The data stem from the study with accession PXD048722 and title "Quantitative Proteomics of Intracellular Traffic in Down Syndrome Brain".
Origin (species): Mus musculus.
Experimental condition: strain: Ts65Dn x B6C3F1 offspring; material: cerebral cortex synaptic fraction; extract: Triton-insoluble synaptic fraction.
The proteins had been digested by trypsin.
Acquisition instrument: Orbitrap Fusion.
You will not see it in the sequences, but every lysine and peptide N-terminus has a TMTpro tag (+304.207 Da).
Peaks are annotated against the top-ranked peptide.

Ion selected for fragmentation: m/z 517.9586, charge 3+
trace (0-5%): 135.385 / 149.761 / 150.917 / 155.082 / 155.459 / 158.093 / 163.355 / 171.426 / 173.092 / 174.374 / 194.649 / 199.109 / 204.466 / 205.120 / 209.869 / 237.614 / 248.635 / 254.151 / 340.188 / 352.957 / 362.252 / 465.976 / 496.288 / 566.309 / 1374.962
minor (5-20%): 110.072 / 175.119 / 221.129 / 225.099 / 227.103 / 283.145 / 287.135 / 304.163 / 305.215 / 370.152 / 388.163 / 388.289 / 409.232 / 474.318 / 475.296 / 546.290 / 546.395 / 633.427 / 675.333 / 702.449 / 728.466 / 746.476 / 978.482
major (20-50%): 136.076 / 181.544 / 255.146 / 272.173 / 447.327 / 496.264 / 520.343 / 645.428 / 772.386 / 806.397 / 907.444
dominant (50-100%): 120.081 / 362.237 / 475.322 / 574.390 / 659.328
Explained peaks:
m/z 175.119: y(1) +R
m/z 272.173: y(2) +P
m/z 409.232: y(3) +H
m/z 205.120: y(3)^2
m/z 496.264: y(4) +S
m/z 248.635: y(4)^2
m/z 659.328: y(5) +Y
m/z 806.397: y(6) +F
m/z 907.444: y(7) +T
m/z 978.482: y(8) +A
m/z 362.237: b(1) +G
m/z 475.322: b(2) +I
m/z 574.390: b(3) +V
m/z 645.428: b(4) +A
m/z 746.476: b(5) +T
m/z 158.093: y(1)-17
m/z 255.146: y(2)-17
m/z 728.466: b(5)-18
m/z 447.327: a(2)
m/z 546.395: a(3)
m/z 155.082: int(AT-18)
m/z 173.092: int(AT)
m/z 225.099: int(SH)
m/z 370.152: int(YSH-18)
m/z 388.163: int(YSH)
m/z 110.072: H immonium
m/z 120.081: F immonium
m/z 136.076: Y immonium
m/z 305.215: whole tag
Ranked matches:
* GIVATFYSHPR	very strong, 99%
Modified residues: only the fixed ones
Precursor mass error: +0.6 ppm
Share of listed intensity explained: 75%
Taxon: Mus musculus
Observed mass: 1550.854 Da
Stretches of unproven order: none